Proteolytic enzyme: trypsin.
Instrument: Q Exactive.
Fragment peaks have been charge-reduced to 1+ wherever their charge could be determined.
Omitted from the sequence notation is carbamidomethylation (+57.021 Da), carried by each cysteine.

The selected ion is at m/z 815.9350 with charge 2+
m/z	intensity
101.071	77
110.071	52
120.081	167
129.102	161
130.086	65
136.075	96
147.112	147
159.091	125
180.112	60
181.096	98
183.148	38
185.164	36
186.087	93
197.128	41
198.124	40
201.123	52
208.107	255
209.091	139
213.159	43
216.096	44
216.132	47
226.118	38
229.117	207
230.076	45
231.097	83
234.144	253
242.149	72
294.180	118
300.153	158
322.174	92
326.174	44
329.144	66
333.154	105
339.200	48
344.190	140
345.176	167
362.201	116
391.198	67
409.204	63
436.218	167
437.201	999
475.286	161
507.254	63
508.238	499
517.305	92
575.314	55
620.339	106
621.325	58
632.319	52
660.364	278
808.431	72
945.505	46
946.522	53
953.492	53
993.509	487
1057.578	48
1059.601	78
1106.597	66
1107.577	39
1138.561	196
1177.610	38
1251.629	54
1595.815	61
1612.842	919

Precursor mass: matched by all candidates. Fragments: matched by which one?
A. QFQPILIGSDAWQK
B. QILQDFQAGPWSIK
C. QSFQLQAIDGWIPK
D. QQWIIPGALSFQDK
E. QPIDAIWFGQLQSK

Answer: E
The b and y ions that match come to 1 for A, 2 for B, 2 for C, 2 for D and 9 for E.

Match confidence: almost certain
Peak identities:
147.112 y1
234.144 y2
362.201 y3
475.286 y4
660.364 y6
993.509 y8
1106.597 y9
226.118 b2
339.200 b3
129.102 y1-H2O
130.086 y1-NH3
216.132 y2-H2O
344.190 y3-H2O
345.176 y3-NH3
208.107 b2-H2O
209.091 b2-NH3
322.174 b3-NH3
436.218 b4-H2O
437.201 b4-NH3
507.254 b5-H2O
508.238 b5-NH3
620.339 b6-H2O
621.325 b6-NH3
953.492 b8-H2O
1138.561 b10-H2O
101.071 a1
198.124 a2
186.087 int(GQ)
201.123 int(ID-CO)
216.096 int(QS)
229.117 int(ID)
242.149 int(QL)
300.153 int(IDA)
333.154 int(FGQ)
120.081 immonium F
159.091 immonium W